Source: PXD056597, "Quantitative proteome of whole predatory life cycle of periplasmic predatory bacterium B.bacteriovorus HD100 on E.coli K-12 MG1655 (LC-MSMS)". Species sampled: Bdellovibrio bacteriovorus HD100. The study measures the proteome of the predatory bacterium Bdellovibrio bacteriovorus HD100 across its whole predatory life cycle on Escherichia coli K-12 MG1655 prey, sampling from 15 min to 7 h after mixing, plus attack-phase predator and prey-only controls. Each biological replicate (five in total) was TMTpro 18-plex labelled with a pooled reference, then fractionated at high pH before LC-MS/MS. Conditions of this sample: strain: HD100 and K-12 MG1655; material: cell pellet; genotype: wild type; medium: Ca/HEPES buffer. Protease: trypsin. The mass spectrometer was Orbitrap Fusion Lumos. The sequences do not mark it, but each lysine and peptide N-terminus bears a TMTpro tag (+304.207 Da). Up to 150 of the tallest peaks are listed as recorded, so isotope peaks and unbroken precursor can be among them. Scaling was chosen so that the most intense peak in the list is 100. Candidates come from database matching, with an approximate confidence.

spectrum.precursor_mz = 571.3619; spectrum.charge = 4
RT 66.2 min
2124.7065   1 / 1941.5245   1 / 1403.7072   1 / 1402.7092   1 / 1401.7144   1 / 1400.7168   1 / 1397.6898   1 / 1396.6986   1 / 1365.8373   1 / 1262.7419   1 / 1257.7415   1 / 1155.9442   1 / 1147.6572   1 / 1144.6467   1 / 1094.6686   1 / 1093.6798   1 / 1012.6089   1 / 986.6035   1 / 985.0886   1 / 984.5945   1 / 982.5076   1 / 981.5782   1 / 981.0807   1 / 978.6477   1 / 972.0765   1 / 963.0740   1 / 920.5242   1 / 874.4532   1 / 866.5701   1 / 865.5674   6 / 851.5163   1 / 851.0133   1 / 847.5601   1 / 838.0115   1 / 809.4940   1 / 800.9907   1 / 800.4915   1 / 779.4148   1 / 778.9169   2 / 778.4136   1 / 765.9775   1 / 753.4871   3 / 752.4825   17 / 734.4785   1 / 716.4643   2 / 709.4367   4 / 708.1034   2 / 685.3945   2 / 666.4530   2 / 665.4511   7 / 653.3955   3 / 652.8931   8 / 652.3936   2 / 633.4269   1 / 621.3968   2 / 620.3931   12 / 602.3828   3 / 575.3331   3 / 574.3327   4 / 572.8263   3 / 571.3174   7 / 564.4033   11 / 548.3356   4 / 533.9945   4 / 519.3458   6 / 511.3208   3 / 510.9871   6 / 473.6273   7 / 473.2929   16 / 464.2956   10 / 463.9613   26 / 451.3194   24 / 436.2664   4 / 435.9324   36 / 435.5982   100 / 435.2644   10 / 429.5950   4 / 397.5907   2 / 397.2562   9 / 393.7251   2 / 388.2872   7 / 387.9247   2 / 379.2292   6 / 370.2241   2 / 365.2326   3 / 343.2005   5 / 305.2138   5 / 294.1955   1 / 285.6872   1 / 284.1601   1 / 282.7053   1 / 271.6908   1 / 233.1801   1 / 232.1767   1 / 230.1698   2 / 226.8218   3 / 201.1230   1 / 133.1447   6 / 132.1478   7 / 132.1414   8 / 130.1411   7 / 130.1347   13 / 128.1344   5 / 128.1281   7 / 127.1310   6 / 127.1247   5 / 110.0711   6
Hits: {"TLTHKDILSTIK": "very strong, 99%"}
Calculated mass: 2281.4191 Da
Protein's organism: Bdellovibrio bacteriovorus
Precursor neutral mass: 2281.418 Da
Explained peaks:
451.3194 → y1
564.4033 → y2
282.7053 → y2 2+
665.4511 → y3
752.4825 → y4
865.5674 → y5
978.6477 → y6
1093.6798 → y7
519.3458 → b2
620.3931 → b3
379.2292 → b4 2+
397.2562 → b5 3+
652.8931 → b6 2+
435.5982 → b6 3+
709.4367 → b7 2+
473.2929 → b7 3+
765.9775 → b8 2+
510.9871 → b8 3+
809.4940 → b9 2+
734.4785 → y4-H2O
847.5601 → y5-H2O
602.3828 → b3-H2O
370.2241 → b4-H2O 2+
800.4915 → b9-H2O 2+
851.0133 → b10-H2O 2+
201.1230 → internal-LS
548.3356 → internal-KD
685.3945 → internal-HKD
110.0711 → immonium H
305.2138 → intact tag
127.1247 → tag reporter
127.1310 → tag reporter
128.1281 → tag reporter
128.1344 → tag reporter
130.1347 → tag reporter
130.1411 → tag reporter
132.1414 → tag reporter
132.1478 → tag reporter
133.1447 → tag reporter
397.5907 → b5 3+ 13C
435.9324 → b6 3+ 13C
436.2664 → b6 3+ 13C2
473.6273 → b7 3+ 13C
511.3208 → b8 3+ 13C
621.3968 → b3 13C
653.3955 → b6 2+ 13C
666.4530 → y3 13C
753.4871 → y4 13C
800.9907 → b9-H2O 2+ 13C
851.5163 → b10-H2O 2+ 13C
866.5701 → y5 13C